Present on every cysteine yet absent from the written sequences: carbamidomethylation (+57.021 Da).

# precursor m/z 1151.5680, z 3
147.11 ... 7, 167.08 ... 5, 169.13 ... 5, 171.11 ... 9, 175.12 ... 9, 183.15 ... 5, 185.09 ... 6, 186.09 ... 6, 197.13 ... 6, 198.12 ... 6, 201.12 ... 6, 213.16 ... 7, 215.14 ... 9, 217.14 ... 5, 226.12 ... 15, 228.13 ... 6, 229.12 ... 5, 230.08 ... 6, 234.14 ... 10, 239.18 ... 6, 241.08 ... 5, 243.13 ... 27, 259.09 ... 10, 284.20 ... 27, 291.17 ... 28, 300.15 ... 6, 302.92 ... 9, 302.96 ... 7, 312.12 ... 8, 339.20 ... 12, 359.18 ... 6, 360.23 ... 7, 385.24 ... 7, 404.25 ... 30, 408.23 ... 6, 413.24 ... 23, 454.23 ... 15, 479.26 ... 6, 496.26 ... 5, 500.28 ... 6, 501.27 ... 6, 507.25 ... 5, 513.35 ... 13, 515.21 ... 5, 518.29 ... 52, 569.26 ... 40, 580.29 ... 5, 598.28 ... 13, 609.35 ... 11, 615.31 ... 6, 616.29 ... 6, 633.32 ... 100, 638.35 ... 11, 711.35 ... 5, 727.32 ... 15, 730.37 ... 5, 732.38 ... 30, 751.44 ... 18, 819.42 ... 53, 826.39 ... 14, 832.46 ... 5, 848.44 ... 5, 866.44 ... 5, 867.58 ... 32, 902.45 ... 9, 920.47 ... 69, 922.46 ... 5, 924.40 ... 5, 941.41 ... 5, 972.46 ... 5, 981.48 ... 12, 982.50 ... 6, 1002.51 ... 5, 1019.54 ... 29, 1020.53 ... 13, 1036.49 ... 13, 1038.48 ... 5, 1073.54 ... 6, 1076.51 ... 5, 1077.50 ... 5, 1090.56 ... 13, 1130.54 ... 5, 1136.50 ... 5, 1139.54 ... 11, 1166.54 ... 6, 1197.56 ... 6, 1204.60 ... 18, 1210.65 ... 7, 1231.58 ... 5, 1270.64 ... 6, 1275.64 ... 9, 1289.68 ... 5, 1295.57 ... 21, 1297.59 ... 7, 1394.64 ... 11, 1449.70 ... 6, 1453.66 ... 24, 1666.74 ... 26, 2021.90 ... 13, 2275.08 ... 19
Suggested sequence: GLLEPQIDDPGSNLEEVIEEANAVTSVN(+0.98)NLGSK [very high, 98%]
Modifications: deamidation on N28; Elemental formula: C146H238N38O58; Calculated mass: 3451.6842 Da; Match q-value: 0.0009; Observed mass: 3451.682 Da; Residues whose order the peaks leave open: G1-L2, P5-Q6, P10-E20, A21-N22
Peak labels: [(147.11, "y1+ +K"), (234.14, "y2+ +S"), (291.17, "y3+ +G"), (404.25, "y4+ +L"), (518.29, "y5+ +N"), (633.32, "y6+ +N(+0.98)"), (732.38, "y7+ +V"), (819.42, "y8+ +S"), (920.47, "y9+ +T"), (1019.54, "y10+ +V"), (1090.56, "y11+ +A"), (1275.64, "y13+ +AN"), (171.11, "b2+ +GL"), (284.20, "b3+ +L"), (413.24, "b4+ +E"), (638.35, "b6+ +PQ"), (751.44, "b7+ +I"), (981.48, "b9+ +DD"), (500.28, "y5-H2O+"), (501.27, "y5-NH3+"), (615.31, "y6-H2O+"), (616.29, "y6-NH3+"), (1073.54, "y11-NH3+"), (186.09, "AN internal"), (198.12, "PQ-CO internal"), (201.12, "VT internal"), (213.16, "VI internal"), (215.14, "LE-CO internal"), (226.12, "PQ internal"), (228.13, "NL internal"), (229.12, "ID internal"), (230.08, "N(+0.98)N internal"), (241.08, "EE-H2O internal"), (243.13, "LE internal"), (259.09, "EE internal"), (339.20, "PQI internal"), (454.23, "PQID internal"), (569.26, "PQIDD internal"), (598.28, "PGSNLE internal")]

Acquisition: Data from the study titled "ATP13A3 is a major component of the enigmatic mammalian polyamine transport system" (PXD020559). The analysed material came from Cricetulus griseus. The study asks why mutant Chinese hamster ovary cells (CHO-MG) take up less polyamine and resist the polyamine synthesis inhibitor MGBG. Label-free membrane proteomics compared four biological replicates each of wild-type CHO and CHO-MG cells, alongside genome sequencing and knockdown or complementation of ATP13A3. Digestion: trypsin. Instrument | Q Exactive HF. Note that fragments of known charge are reported as if singly charged.